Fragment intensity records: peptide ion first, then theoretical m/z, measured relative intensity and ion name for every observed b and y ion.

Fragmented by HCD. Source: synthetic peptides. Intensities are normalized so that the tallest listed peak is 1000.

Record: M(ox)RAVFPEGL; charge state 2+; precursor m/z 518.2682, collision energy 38
• [132.10,350] <y1>
• [189.12,332] <y2>
• [237.63,8] <b4^2>
• [304.14,35] <b2>
• [318.17,21] <y3>
• [359.69,17] <b6^2>
• [375.18,51] <b3>
• [415.22,166] <y4>
• [474.25,318] <b4>
• [562.29,21] <y5>
• [621.32,1000] <b5>
• [847.41,102] <b7>
• [904.43,48] <b8>

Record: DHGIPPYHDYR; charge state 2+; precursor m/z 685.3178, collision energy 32
• [175.12,46] <y1>
• [253.09,242] <b2>
• [310.11,614] <b3>
• [338.18,173] <y2>
• [423.20,208] <b4>
• [474.22,70] <y7^2>
• [850.38,66] <y6>
• [947.44,1000] <y7>
• [1060.52,28] <y8>
• [1117.54,118] <y9>

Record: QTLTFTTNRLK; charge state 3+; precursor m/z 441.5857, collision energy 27
• [147.11,103] <y1>
• [260.20,16] <y2>
• [316.20,122] <y5^2>
• [366.72,327] <y6^2>
• [416.30,16] <y3>
• [440.26,600] <y7^2>
• [490.78,1000] <y8^2>
• [530.34,188] <y4>
• [547.32,427] <y9^2>
• [588.82,83] <b10^2>
• [597.85,129] <y10^2>
• [631.39,409] <y5>
• [732.44,479] <y6>
• [879.50,139] <y7>
• [980.55,71] <y8>

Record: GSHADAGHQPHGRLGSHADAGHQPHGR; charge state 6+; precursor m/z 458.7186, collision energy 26
• [185.10,35] <y3^2>
• [232.14,62] <y2>
• [233.63,228] <y4^2>
• [282.12,73] <b3>
• [287.15,48] <y8^3>
• [297.66,53] <y5^2>
• [353.16,219] <b4>
• [366.19,77] <y6^2>
• [367.15,109] <b8^2>
• [369.20,110] <y3>
• [394.70,77] <y7^2>
• [430.22,299] <y8^2>
• [431.18,114] <b9^2>
• [466.25,1000] <y4>
• [468.18,112] <b5>
• [474.56,112] <b14^3>
• [487.73,313] <y9^2>
• [523.25,155] <y10^2>
• [551.61,89] <y16^3>
• [568.27,180] <b17^3>
• [594.31,119] <y5>
• [596.24,80] <b7>
• [597.29,72] <y17^3>
• [672.98,134] <b21^3>
• [711.34,60] <b14^2>
• [733.30,91] <b8>

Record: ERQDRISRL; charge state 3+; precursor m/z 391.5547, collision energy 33
• [132.10,96] <y1>
• [244.66,24] <y4^2>
• [286.15,145] <b2>
• [288.20,26] <y2>
• [322.71,550] <y5^2>
• [343.17,225] <b5^2>
• [375.24,1000] <y3>
• [380.23,216] <y6^2>
• [399.71,26] <b6^2>
• [414.21,92] <b3>
• [443.23,218] <b7^2>
• [444.26,575] <y7^2>
• [488.32,490] <y4>
• [521.28,40] <b8^2>
• [529.24,546] <b4>

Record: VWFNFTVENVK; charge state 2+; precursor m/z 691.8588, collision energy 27
• [147.11,35] <y1>
• [246.18,22] <y2>
• [286.15,781] <b2>
• [360.22,76] <y3>
• [418.73,4] <y7^2>
• [433.22,73] <b3>
• [475.75,4] <y8^2>
• [489.27,121] <y4>
• [547.27,49] <b4>
• [549.28,28] <y9^2>
• [588.34,109] <y5>
• [642.32,91] <y10^2>
• [689.38,281] <y6>
• [694.33,40] <b5>
• [795.38,10] <b6>
• [836.45,225] <y7>
• [894.45,5] <b7>
• [950.49,445] <y8>
• [1023.49,5] <b8>
• [1097.56,1000] <y9>
• [1137.54,5] <b9>
• [1236.60,7] <b10>
• [1283.64,41] <y10>

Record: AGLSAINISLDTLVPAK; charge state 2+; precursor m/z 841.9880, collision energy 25
• [129.07,2] <b2>
• [147.11,34] <y1>
• [218.15,19] <y2>
• [242.15,39] <b3>
• [315.20,1000] <y3>
• [329.18,60] <b4>
• [400.22,214] <b5>
• [414.27,134] <y4>
• [513.30,141] <b6>
• [527.36,18] <y5>
• [627.35,89] <b7>
• [628.40,38] <y6>
• [642.38,4] <y12^2>
• [677.90,2] <y13^2>
• [721.42,9] <y14^2>
• [740.43,158] <b8>
• [743.43,76] <y7>
• [777.96,12] <y15^2>
• [827.46,28] <b9>
• [856.51,78] <y8>
• [940.55,14] <b10>
• [943.55,503] <y9>
• [1055.57,20] <b11>
• [1056.63,162] <y10>
• [1156.62,24] <b12>
• [1170.67,468] <y11>
• [1269.70,36] <b13>
• [1283.76,199] <y12>
• [1354.79,82] <y13>
• [1368.77,130] <b14>
• [1441.83,44] <y14>
• [1536.86,3] <b16>

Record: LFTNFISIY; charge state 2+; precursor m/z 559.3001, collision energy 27
• [182.08,1000] <y1>
• [261.16,56] <b2>
• [295.17,123] <y2>
• [382.20,70] <y3>
• [476.25,93] <b4>
• [495.28,55] <y4>
• [623.32,143] <b5>
• [736.40,71] <b6>
• [823.43,71] <b7>

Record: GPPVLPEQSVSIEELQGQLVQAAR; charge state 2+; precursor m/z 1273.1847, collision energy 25
• [155.08,81] <b2>
• [175.12,83] <y1>
• [246.16,69] <y2>
• [252.13,45] <b3>
• [317.19,127] <y3>
• [351.20,280] <b4>
• [445.25,211] <y4>
• [464.29,1000] <b5>
• [544.32,70] <y5>
• [657.40,48] <y6>
• [690.38,48] <b7>
• [785.46,66] <y7>
• [818.44,104] <b8>
• [842.48,201] <y8>
• [905.47,66] <b9>
• [970.54,135] <y9>
• [1004.54,147] <b10>
• [1041.54,585] <y19^2>
• [1083.63,129] <y10>
• [1091.57,83] <b11>
• [1098.09,280] <y20^2>
• [1196.15,123] <y22^2>
• [1204.66,94] <b12>
• [1212.67,131] <y11>
• [1244.67,56] <y23^2>
• [1333.70,70] <b13>
• [1341.71,225] <y12>
• [1454.80,78] <y13>
• [1541.83,284] <y14>
• [1575.83,47] <b15>
• [1640.90,75] <y15>
• [1703.89,52] <b16>
• [1727.93,127] <y16>
• [1855.99,77] <y17>

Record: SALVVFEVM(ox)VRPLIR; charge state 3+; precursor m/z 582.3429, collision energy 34
• [159.08,195] <b2>
• [175.12,132] <y1>
• [272.16,489] <b3>
• [288.20,8] <y2>
• [327.72,5] <y5^2>
• [371.23,151] <b4>
• [377.26,8] <y6^2>
• [450.78,14] <y7^2>
• [470.30,17] <b5>
• [498.34,51] <y4>
• [500.31,98] <y8^2>
• [564.83,123] <y9^2>
• [638.37,599] <y10^2>
• [687.90,1000] <y11^2>
• [737.43,402] <y12^2>
• [746.41,10] <b7>
• [793.98,106] <y13^2>

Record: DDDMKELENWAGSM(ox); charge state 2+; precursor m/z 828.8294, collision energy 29
• [166.05,1000] <y1>
• [231.06,50] <b2>
• [253.09,646] <y2>
• [310.11,773] <y3>
• [346.09,290] <b3>
• [381.14,534] <y4>
• [477.13,81] <b4>
• [545.72,15] <b9^2>
• [567.22,205] <y5>
• [605.22,44] <b5>
• [638.76,63] <b10^2>
• [674.28,16] <b11^2>
• [681.27,77] <y6>
• [702.79,21] <b12^2>
• [734.27,189] <b6>
• [746.31,26] <b13^2>
• [810.31,33] <y7>
• [847.35,193] <b7>
• [923.39,16] <y8>
• [976.39,163] <b8>
• [1052.44,14] <y9>
• [1090.44,139] <b9>
• [1180.53,31] <y10>
• [1276.52,84] <b10>
• [1347.55,88] <b11>
• [1404.57,20] <b12>
• [1491.61,12] <b13>

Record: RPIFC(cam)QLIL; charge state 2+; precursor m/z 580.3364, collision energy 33
• [132.10,74] <y1>
• [245.19,165] <y2>
• [254.16,40] <b2>
• [257.66,14] <b4^2>
• [337.68,180] <b5^2>
• [367.25,105] <b3>
• [401.71,268] <b6^2>
• [458.25,198] <b7^2>
• [514.31,191] <b4>
• [514.79,15] <b8^2>
• [674.34,180] <b5>
• [802.40,953] <b6>
• [915.49,1000] <b7>
• [1028.57,118] <b8>